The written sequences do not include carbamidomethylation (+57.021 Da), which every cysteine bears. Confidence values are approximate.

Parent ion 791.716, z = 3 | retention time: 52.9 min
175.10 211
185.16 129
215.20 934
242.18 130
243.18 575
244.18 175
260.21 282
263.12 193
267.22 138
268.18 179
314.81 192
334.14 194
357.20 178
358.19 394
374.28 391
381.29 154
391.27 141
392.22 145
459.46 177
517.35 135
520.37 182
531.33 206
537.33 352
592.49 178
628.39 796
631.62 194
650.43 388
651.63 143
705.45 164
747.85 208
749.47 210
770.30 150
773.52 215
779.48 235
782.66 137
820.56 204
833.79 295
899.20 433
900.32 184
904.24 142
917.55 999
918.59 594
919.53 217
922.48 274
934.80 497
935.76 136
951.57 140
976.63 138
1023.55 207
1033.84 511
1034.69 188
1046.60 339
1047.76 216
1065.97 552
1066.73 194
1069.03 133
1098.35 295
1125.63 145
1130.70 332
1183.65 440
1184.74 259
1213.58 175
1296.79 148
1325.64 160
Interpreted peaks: no assignments
Hits: no peptide assigned
Measured neutral mass: 2372.126 Da

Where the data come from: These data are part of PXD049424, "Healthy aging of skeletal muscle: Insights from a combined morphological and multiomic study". The material is from Homo sapiens. The sample: material: skeletal muscle biopsy; clinical group: healthy (no neuromuscular disorder); extract: whole tissue protein lysate, tryptic digest. The digestion used trypsin. The spectra come from Orbitrap Fusion Lumos, and fragmentation was by HCD. The fragment scans are low resolution (about ±0.5 m/z).